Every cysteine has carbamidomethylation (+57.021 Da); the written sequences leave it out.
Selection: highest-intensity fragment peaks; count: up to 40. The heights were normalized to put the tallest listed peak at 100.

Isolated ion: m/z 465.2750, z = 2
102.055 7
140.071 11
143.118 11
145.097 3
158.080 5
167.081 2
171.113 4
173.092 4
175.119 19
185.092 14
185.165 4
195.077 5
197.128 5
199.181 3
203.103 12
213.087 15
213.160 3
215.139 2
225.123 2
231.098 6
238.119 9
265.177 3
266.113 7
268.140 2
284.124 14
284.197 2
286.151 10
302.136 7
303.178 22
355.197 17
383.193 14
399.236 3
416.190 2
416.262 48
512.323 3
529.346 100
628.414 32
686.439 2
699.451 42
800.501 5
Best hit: ETAVLIQR
Posterior probability: 99%
Molecular formula: C40H72N12O13
Error: +1.4 ppm
Intensity explained: 82%
Protein match: Vitellogenin (RvY_01073-1, A0A1D1UL42)
Peaks accounted for:
a1	102.055
internal AV-CO	143.118
internal TA-CO	145.097
internal AV	171.113
internal TA	173.092
y1	175.119
internal VL-CO	185.165
a2	203.103
b2-H2O	213.087
internal VL	213.160
b2	231.098
y4++	265.177
b3-H2O	284.124
internal AVL	284.197
y2-NH3	286.151
b3	302.136
y2	303.178
b4-H2O	383.193
y3-NH3	399.236
y3	416.262
y4-NH3	512.323
y4	529.346
y5	628.414
y6	699.451
y7	800.501

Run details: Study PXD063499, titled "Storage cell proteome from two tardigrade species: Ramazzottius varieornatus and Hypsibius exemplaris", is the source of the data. Species listed for the study: Ramazzottius varieornatus and Hypsibius exemplaris. Proteins were digested with trypsin. Fragmentation was carried out by HCD, with Orbitrap Exploris 480 as the instrument.